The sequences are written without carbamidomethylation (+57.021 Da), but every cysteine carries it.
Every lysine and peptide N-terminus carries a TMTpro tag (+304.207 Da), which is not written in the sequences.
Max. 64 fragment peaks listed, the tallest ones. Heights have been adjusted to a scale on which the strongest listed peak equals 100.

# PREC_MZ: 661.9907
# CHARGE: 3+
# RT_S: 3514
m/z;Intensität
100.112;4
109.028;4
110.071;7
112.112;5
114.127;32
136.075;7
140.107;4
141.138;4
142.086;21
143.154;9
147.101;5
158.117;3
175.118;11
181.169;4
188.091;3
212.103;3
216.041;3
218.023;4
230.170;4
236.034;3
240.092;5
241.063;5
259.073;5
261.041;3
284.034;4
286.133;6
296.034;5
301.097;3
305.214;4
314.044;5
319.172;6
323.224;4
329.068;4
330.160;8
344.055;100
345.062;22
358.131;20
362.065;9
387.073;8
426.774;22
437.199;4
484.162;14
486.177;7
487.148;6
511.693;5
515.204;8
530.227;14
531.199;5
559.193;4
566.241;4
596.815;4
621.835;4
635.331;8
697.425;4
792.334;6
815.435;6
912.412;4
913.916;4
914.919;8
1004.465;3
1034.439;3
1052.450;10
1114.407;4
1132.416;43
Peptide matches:
1. KDPY[+79.9663]PEEMMR (99%)
Modified residues: phosphorylation on Y4 | Calculated mass: 1982.9492 Da | Matched intensity: 20% | Bonds covered: 5 of 9 | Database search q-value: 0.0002
Annotation: 175.118 y(1), 437.199 y(3), 566.241 y(4), 792.334 y(6), 1132.416 y(8), 426.774 b(2)++, 596.815 b(4)++, 1114.407 y(8)-H2O, 136.075 Imm-Y, 216.041 Imm-Y(ph), 305.214 cleaved tag

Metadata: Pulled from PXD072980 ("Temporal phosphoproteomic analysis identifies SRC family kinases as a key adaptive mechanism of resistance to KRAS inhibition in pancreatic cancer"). This one is from Homo sapiens. Sample conditions: strain: Panc 04.03; material: pancreatic cancer cells. Peptides were generated by digestion with trypsin. Tandem mass spectra were obtained on Orbitrap Exploris 480 by means of HCD fragmentation.